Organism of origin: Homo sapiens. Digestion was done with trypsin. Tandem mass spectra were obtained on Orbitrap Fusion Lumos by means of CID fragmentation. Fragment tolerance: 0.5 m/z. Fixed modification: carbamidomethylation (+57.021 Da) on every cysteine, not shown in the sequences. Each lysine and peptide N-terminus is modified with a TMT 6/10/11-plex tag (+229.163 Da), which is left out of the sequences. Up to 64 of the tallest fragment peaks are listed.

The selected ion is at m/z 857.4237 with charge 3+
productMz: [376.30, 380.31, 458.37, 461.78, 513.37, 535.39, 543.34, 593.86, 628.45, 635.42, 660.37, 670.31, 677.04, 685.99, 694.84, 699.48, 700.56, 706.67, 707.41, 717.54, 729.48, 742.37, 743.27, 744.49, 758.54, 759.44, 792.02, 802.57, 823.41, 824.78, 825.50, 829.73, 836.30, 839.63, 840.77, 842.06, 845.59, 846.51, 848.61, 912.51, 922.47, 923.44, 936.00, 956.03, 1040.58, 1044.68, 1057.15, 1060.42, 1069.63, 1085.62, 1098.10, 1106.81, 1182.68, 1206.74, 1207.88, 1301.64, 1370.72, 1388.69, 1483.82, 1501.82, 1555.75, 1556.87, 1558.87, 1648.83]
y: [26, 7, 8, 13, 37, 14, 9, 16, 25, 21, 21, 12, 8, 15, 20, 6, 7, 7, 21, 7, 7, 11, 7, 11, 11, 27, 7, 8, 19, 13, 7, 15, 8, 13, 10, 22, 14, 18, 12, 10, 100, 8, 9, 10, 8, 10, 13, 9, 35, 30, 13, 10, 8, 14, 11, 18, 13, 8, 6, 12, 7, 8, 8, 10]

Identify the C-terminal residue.
Lysine, i.e. K.

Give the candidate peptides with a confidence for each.
1. LDSDYVYTDSLFYMDHK [0.99]

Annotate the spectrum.
y1 at 376.30, y4^2 at 380.31, b2 at 458.37, y5^2 or b6^2 at 461.78, y2 at 513.37, y6^2 at 535.39, b7^2 at 543.34, b8^2 at 593.86, y3 at 628.45, y8^2 at 635.42, b4 at 660.37, b10-H2O^2 at 685.99, b10^2 at 694.84, y4-NH3 or b11-H2O^2 at 742.37, y4 at 759.44, b5 at 823.41, y11^2 or b12^2 at 824.78, y5 or b6 at 922.47, y13^2 at 956.03, y15^2 at 1057.15, y6 at 1069.63, b7 at 1085.62, b16^2 at 1098.10, y7 at 1182.68, b9 at 1301.64, b10 at 1388.69, b11-H2O at 1483.82, b11 at 1501.82, y11 or b12 at 1648.83

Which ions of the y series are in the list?
y1, y2, y3, y4, y6, y7, y8, y13 and y15.